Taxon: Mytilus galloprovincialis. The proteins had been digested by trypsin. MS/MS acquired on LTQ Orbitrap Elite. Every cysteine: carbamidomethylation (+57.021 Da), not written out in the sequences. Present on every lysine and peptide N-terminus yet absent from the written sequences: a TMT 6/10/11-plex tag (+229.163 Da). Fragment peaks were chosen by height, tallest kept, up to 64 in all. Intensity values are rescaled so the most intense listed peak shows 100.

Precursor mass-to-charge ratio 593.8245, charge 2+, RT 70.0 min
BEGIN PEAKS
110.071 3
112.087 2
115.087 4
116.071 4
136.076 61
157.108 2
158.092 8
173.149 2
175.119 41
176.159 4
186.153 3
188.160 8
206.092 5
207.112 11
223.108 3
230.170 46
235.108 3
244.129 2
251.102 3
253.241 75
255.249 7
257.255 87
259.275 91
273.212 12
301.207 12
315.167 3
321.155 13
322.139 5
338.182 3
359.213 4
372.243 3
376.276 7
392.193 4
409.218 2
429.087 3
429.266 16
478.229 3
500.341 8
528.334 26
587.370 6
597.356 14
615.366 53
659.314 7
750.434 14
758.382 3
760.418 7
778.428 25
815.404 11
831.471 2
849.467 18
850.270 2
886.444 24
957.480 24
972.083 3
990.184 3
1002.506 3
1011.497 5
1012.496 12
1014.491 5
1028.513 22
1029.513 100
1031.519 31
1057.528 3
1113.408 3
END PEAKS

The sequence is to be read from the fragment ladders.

The precursor at m/z 593.8245 with charge 2+ has a neutral mass of 1185.634 Da.

In the y series, reading runs from the C-terminus and begins at water plus a proton (19.018):
y1 175.119: +156.101 = R
y2 338.182: +163.063 = Y
y3 409.218: +71.036 = A
y5 659.314: +250.096 = a gap consistent with S + Y
y6 758.382: +99.068 = V
y7 815.404: +57.022 = G
y8 886.444: +71.040 = A
Last y -> MH+ (whole peptide): 300.20 = A with the terminal +229.16

The b series is read from the N-terminus and starts from a proton (1.007):
b1 301.207: +300.200 = A with the terminal +229.16
b2 372.243: +71.036 = A
b3 429.266: +57.023 = G
b4 528.334: +99.068 = V
b5 615.366: +87.032 = S
b6 778.428: +163.062 = Y
b7 849.467: +71.039 = A
Step from the final b ion to the whole peptide (MH+ - H2O): 319.16 = a gap consistent with R + Y

Matched to AAGVSYAYR, 1185.635 Da calc.

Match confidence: 0.99
Fragment assignments: 112.09 Imm-R-17; 136.08 Imm-Y; 157.11 y1-18; 158.09 y1-17; 175.12 y1; 230.17 whole tag; 244.13 int(GVS); 273.21 a1; 301.21 b1; 315.17 int(AGVS); 321.16 y2-17; 322.14 int(SYA); 338.18 y2; 372.24 b2; 392.19 y3-17; 409.22 y3; 429.27 b3; 500.34 a4; 528.33 b4; 587.37 a5; 597.36 b5-18; 615.37 b5; 659.31 y5; 750.43 a6; 758.38 y6; 760.42 b6-18; 778.43 b6; 815.40 y7; 849.47 b7; 886.44 y8